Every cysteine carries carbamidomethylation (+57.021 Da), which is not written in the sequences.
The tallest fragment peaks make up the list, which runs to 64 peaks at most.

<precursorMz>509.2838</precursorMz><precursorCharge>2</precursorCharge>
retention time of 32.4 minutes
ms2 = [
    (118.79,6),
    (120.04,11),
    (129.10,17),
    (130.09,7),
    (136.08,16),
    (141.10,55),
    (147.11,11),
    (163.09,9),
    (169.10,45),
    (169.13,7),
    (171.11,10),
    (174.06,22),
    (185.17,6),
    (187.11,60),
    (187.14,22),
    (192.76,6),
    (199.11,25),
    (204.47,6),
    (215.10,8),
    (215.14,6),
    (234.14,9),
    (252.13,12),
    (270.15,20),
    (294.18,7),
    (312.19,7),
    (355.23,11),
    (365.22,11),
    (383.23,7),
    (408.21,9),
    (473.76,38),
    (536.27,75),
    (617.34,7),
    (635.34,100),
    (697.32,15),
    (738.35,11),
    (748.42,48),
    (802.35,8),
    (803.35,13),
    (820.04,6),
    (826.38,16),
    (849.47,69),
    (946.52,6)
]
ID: APTIVGASSSK (99%)
Mods: none | Calculated monoisotopic mass: 1016.5502 Da | Explained intensity: 73% | Cleavages seen: 8 of 10 | Protein match: Dolichyl-diphosphooligosaccharide--protein glycosyltransferase 48 kDa subunit (BV898_18865, A0A9X6NKF9) | Protein's organism: Hypsibius exemplaris | Precursor neutral mass: 1016.553 Da | Stretches of unproven order: G6-A7
Fragment assignments:
ion	m/z
y1-H2O	129.10
y1-NH3	130.09
a2	141.10
y1	147.11
b2	169.10
int PT-CO	171.11
int TI-CO	187.14
int PT	199.11
int TI	215.14
y2	234.14
b3-H2O	252.13
b3	270.15
int PTI-H2O	294.18
int PTI	312.19
a4	355.23
b4-H2O	365.22
b4	383.23
y4	408.21
y10(2+)	473.76
y6	536.27
y7	635.34
y8	748.42
y9	849.47
y10	946.52

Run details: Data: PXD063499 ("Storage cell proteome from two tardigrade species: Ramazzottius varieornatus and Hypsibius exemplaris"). Organisms in this study: Ramazzottius varieornatus and Hypsibius exemplaris. The protease here was trypsin. The peptide ions were fragmented by HCD; the mass spectrometer was Orbitrap Exploris 480.